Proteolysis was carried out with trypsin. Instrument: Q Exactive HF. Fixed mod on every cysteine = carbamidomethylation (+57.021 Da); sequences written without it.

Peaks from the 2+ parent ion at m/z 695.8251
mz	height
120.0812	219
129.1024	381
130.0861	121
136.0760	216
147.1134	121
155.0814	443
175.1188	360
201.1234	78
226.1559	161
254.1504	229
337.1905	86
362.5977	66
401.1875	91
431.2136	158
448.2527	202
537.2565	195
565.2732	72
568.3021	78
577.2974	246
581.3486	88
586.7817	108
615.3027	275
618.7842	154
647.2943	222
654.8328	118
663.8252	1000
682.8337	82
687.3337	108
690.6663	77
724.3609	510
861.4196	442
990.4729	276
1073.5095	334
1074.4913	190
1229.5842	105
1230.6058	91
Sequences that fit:
- PGVM[Oxidation]EHFETATR (99%)
Mods: oxidation on M4; Calculated monoisotopic mass: 1389.6347 Da; Precursor error: +0.7 ppm; Explained intensity: 66%; Bond coverage: 9 of 11; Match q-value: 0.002; Measured neutral mass: 1389.636 Da; Residues the ladder does not order: T9-T11
Fragment ions: 120.0812 (imm(F)), 155.0814 (b(2)), 175.1188 (y(1)), 226.1559 (a(3)), 254.1504 (b(3)), 401.1875 (b(4)), 431.2136 (y(7)^2), 448.2527 (y(4)), 577.2974 (y(5)), 615.3027 (y(11)-CH4SO^2), 618.7842 (y(10)^2), 647.2943 (y(11)^2), 663.8252 (precursor-CH4SO^2), 724.3609 (y(6)), 861.4196 (y(7)), 990.4729 (y(8)), 1229.5842 (y(11)-CH4SO)